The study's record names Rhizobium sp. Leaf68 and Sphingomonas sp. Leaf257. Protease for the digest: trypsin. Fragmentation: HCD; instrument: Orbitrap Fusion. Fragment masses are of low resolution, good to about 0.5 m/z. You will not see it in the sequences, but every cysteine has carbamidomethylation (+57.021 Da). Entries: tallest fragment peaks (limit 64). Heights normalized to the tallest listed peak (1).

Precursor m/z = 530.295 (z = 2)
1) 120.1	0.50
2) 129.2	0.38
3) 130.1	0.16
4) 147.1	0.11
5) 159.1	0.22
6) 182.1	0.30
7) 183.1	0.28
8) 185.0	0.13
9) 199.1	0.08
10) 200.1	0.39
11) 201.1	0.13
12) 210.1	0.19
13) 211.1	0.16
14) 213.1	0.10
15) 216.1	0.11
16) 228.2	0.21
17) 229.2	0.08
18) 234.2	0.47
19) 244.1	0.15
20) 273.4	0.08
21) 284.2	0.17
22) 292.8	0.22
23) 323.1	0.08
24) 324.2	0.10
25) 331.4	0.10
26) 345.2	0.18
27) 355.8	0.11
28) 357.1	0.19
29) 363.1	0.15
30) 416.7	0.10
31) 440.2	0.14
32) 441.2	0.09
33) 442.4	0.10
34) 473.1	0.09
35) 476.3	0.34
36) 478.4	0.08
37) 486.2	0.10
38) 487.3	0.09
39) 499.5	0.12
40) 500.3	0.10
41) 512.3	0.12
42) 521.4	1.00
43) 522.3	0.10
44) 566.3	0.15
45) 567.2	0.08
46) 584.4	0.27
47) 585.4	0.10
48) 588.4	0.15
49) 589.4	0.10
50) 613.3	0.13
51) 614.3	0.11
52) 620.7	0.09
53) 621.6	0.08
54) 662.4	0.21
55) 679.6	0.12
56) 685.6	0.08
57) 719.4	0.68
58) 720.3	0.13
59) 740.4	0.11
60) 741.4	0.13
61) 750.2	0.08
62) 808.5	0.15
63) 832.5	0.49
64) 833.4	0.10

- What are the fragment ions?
  - 129.2: y1-H2O
- 147.1: y1
- 159.1: imm W
- 200.1: a2
- 210.1: b2-H2O
- 216.1: y2-H2O
- 228.2: b2
- 234.2: y2
- 324.2: b3-NH3
- 345.2: y3-H2O
- 363.1: y3
- 476.3: y4
- 521.4: parent-H2O(2+)
- 566.3: b5-H2O
- 584.4: b5
- 585.4: b5 isotope
- 662.4: y5
- 719.4: y6
- 720.3: y6 isotope
- 808.5: b7-H2O
- 832.5: y7
- 833.4: y7 isotope

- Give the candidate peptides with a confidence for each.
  {"QVIGWIESK": 0.99}

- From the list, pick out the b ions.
  b2 and b5.

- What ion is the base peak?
  The ion parent-H2O(2+) accounts for m/z 521.4: the whole peptide after loss of water.

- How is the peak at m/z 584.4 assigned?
  It is b5 at m/z 584.4: the first 5 residues (QVIGW), charge 1+.